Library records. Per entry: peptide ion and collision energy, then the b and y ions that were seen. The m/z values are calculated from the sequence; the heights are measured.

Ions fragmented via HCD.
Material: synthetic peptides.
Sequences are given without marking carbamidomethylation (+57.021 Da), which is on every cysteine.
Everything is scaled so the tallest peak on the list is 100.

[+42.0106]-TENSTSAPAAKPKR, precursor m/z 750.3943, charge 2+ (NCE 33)
175.1190/16 = y1; 273.1081/4 = b2
303.2139/2 = y2; 384.2480/12 = y7^2
387.1510/16 = b3; 400.2667/41 = y3
419.7665/3 = y8^2; 463.2825/2 = y9^2
474.1831/21 = b4; 513.8063/6 = y10^2
528.3616/13 = y4; 557.3224/6 = y11^2
575.2308/2 = b5; 599.3987/7 = y5
614.3439/7 = y12^2; 670.4359/4 = y6
678.8651/7 = y13^2; 767.4886/100 = y7
838.5258/23 = y8; 925.5578/36 = y9
1026.6055/25 = y10; 1113.6375/14 = y11
1227.6804/6 = y12

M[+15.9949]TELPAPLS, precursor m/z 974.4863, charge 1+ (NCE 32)
219.1339/3 = y2; 249.0903/64 = b2
316.1867/100 = y3; 378.1329/57 = b3
387.2238/8 = y4; 484.2766/35 = y5
491.2170/19 = b4; 588.2698/5 = b5
597.3607/6 = y6; 659.3069/4 = b6
756.3597/1 = b7

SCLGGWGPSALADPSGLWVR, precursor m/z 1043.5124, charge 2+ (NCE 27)
175.1190/10 = y1; 248.0699/10 = b2
274.1874/5 = y2; 361.1540/3 = b3
418.1755/3 = b4; 460.2667/13 = y3
475.1969/6 = b5; 573.3508/2 = y4
630.3722/5 = y5; 661.2762/17 = b6
684.8671/7 = y13^2; 713.3779/8 = y14^2
717.4042/2 = y6; 718.2977/16 = b7
806.4175/14 = y15^2; 814.4570/100 = y7
834.9283/6 = y16^2; 863.4390/6 = y17^2
902.3825/2 = b9; 919.9810/9 = y18^2
929.4839/32 = y8; 973.4196/7 = b10
1000.5211/36 = y9; 1086.5037/8 = b11
1113.6051/32 = y10; 1157.5408/4 = b12
1184.6422/11 = y11; 1271.6743/5 = y12
1272.5677/12 = b13; 1368.7271/52 = y13
1425.7485/83 = y14; 1611.8278/8 = y15
1668.8492/7 = y16; 1725.8707/8 = y17
1838.9548/2 = y18

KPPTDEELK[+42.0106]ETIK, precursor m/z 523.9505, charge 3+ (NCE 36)
147.1128/35 = y1; 226.1550/15 = b2
260.1969/15 = y2; 323.2078/1 = b3
330.7000/9 = y5^2; 334.6661/2 = b6^2
361.2445/27 = y3; 387.2420/9 = y6^2
424.2554/6 = b4; 490.2871/44 = y4
539.2824/38 = b5; 655.8273/2 = b11^2
660.3926/100 = y5; 668.3250/36 = b6
712.3694/2 = b12^2; 773.4767/47 = y6
797.3676/50 = b7; 902.5193/10 = y7
910.4517/10 = b8; 1080.5571/2 = b9

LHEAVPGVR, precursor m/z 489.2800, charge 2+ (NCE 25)
175.1190/2 = y1; 251.1503/61 = b2
380.1928/19 = b3; 428.2616/21 = y4
432.7379/78 = y8^2; 451.2299/7 = b4
527.3300/8 = y5; 550.2984/11 = b5
598.3671/29 = y6; 727.4097/100 = y7
864.4686/1 = y8

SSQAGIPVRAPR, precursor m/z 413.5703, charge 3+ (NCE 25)
175.0713/10 = b2; 303.1299/3 = b3
348.2192/24 = y6^2; 374.1670/2 = b4
404.7612/2 = y7^2; 433.2720/52 = y8^2
468.7905/100 = y9^2; 532.8198/66 = y10^2
576.3358/7 = y11^2; 695.4311/1 = y6

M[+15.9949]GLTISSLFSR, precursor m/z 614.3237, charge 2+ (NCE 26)
175.1190/3 = y1; 205.0641/20 = b2
262.1510/4 = y2; 318.1482/51 = b3
409.2194/6 = y3; 419.1959/16 = b4
522.3035/8 = y4; 532.2800/11 = b5
609.3355/12 = y5; 696.3675/72 = y6
809.4516/41 = y7; 910.4993/100 = y8
1023.5833/10 = y9; 1080.6047/8 = y10

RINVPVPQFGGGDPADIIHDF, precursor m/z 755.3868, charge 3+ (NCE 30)
166.0863/5 = y1; 290.6819/5 = b5^2
340.2161/1 = b6^2; 384.2354/1 = b3
388.7425/2 = b7^2; 418.1721/18 = y3
452.7718/1 = b8^2; 464.2322/14 = y8^2
483.3038/20 = b4; 526.3060/3 = b9^2
531.2562/6 = y4; 644.3402/5 = y5
679.4250/100 = b6; 680.8120/2 = y13^2
759.3672/4 = y6; 793.3677/17 = y15^2
830.4043/4 = y7; 904.5363/23 = b8
927.4570/28 = y8; 1042.4840/2 = y9
1051.6047/4 = b9; 1099.5055/2 = y10
1156.5270/5 = y11; 1213.5483/15 = y12
1337.6960/3 = b13; 1360.6168/10 = y13

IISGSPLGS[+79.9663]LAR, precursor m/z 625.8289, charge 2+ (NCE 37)
175.1190/89 = y1; 227.1754/100 = b2
246.1561/21 = y2; 314.2074/8 = b3
359.2401/32 = y3; 397.2020/42 = y7^2
583.2599/11 = y5; 793.3968/48 = y7
937.4503/13 = y9; 1024.4823/55 = y10

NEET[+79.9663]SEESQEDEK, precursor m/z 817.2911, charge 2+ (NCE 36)
147.1128/35 = y1; 244.0928/91 = b2
276.1554/48 = y2; 373.1354/44 = b3
391.1823/73 = y3; 520.2249/54 = y4
735.3156/100 = y6; 864.3582/83 = y7
993.4007/55 = y8; 1080.4327/49 = y9

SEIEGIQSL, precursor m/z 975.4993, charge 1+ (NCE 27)
132.1019/7 = y1; 217.0819/16 = b2
219.1339/1 = y2; 330.1660/40 = b3
347.1925/48 = y3; 459.2086/23 = b4
460.2766/9 = y4; 516.2300/96 = b5
517.2980/14 = y5; 629.3141/100 = b6
646.3406/29 = y6; 757.3727/34 = b7
759.4247/14 = y7; 844.4047/33 = b8

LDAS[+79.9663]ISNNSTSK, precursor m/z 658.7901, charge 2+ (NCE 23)
147.1128/4 = y1; 229.1183/27 = b2
234.1448/8 = y2; 300.1554/12 = b3
335.1925/6 = y3; 369.1748/20 = y7^2
422.2245/8 = y4; 467.1537/3 = b4
536.2675/6 = y5; 544.7346/17 = y10^2
580.2378/7 = b5; 602.2481/10 = y11^2
737.3424/100 = y7; 850.4265/16 = y8
895.3557/5 = b8; 1017.4249/16 = y9
1088.4619/16 = y10; 1203.4889/7 = y11

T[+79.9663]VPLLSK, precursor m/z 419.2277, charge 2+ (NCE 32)
147.1128/5 = y1; 234.1448/13 = y2
279.1865/49 = y5^2; 281.0897/1 = b2
328.7207/2 = y6^2; 347.2289/21 = y3
460.3130/11 = y4; 557.3657/100 = y5
656.4341/11 = y6